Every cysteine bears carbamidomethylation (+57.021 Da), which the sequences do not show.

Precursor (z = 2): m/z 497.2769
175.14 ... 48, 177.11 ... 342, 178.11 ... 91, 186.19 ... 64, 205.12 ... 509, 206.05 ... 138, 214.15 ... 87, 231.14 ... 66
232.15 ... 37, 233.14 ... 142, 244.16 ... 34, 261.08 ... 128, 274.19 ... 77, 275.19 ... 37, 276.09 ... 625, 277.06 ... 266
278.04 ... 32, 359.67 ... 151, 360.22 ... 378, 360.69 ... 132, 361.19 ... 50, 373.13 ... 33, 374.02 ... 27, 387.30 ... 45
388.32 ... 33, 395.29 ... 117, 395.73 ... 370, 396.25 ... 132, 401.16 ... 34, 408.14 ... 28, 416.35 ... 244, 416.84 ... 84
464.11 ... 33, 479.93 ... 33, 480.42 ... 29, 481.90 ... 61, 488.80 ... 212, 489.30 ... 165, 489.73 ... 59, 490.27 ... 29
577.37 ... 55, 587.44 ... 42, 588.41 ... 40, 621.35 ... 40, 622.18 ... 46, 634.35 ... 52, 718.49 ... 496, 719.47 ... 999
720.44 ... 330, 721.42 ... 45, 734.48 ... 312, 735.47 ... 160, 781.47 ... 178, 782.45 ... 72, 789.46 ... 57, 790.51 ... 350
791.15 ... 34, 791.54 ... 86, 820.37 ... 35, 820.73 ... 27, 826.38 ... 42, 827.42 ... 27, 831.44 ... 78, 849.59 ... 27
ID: GFAPSFLVR (0.99)
Modifications: none
Elemental formula: C48H72N12O11
Matched intensity: 32%
Protein match: Uncharacterized protein (AB1Y20_011637, A0AB34IIS2)
Taxon: Prymnesium parvum
Precursor neutral mass: 992.539 Da
Order not fixed by the main ion series: G1-F2, S5-F6
Assignments:
ion	m/z
y1	175.14
a2	177.11
b2	205.12
y2	274.19
b3	276.09
y6^2	359.67
b4	373.13
y3	387.30
y7^2	395.73
y5	621.35
y6	718.49
y7	789.46

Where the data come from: Organism(s): Prymnesium parvum. Experimental condition: strain: 12B1; material: lyophilized cell pellet; extract: tryptic peptides (urea/SDS lysate). The sample was digested using trypsin. Setup: Orbitrap Fusion, CID. Fragment tolerance: 0.5 m/z.